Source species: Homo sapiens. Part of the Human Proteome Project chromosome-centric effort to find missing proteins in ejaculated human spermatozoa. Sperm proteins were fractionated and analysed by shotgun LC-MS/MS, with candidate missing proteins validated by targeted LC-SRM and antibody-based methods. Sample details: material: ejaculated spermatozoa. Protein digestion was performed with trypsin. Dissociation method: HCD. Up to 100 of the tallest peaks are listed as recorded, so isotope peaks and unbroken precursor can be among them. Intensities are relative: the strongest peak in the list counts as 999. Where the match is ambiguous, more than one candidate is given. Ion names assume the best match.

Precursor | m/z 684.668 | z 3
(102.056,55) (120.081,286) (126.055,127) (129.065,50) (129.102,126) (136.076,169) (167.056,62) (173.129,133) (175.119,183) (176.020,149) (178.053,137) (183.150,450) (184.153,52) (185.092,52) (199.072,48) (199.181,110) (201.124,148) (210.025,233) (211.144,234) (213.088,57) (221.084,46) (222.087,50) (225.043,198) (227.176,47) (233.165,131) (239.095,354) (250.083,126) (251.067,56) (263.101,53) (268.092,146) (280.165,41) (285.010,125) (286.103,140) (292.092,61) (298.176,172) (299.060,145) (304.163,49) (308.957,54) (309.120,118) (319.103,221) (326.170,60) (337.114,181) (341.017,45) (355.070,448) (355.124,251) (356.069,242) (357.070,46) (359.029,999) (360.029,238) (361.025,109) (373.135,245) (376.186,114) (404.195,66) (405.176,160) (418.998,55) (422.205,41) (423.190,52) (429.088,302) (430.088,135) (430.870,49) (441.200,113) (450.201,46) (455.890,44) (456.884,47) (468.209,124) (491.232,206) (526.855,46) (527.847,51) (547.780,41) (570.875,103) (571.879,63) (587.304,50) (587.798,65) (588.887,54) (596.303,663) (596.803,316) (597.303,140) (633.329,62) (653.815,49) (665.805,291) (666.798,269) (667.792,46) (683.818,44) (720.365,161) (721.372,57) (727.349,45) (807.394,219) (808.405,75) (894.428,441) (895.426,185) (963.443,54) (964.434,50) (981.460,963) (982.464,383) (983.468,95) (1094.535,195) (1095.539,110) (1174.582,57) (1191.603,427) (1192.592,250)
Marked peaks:
* 981.460 = y9
* 596.303 = y11^2
* 894.428 = y8
* 1191.603 = y11
* 982.464 = y9 13C
* 596.803 = y11^2 13C
* 120.081 = imm F
* 355.124 = b3-18
* 373.135 = b3
* 807.394 = y7
* 491.232 = y9^2
* 1094.535 = y10
* 895.426 = y8 13C
* 175.119 = y1
* 298.176 = int PLS
* 720.365 = y6
* 268.092 = b2-18
* 597.303 = y11^2 13C2
* 286.103 = b2
* 468.209 = b4-18
* 376.186 = int LFD
* 1095.539 = y10 13C
* 983.468 = y9 13C2
* 404.195 = y7^2
* 633.329 = y5
* 326.170 = int DPL
* 1174.582 = y11-17
* 721.372 = y6 13C
* 102.056 = imm E
* 963.443 = y9-18
* 964.434 = y9-17
* 587.304 = y11-18^2
* 304.163 = y2
* 653.815 = y12^2
* 727.349 = y13^2
* 547.780 = y10^2
* 280.165 = int PLS-18
Sequence: (ac)-ENSLLFDPLSSSSSNKER, 0.99
Modifications: acetylation on the N-terminus; Theoretical neutral mass: 2050.9807 Da; Organism: Homo sapiens; Precursor neutral mass: 2050.982 Da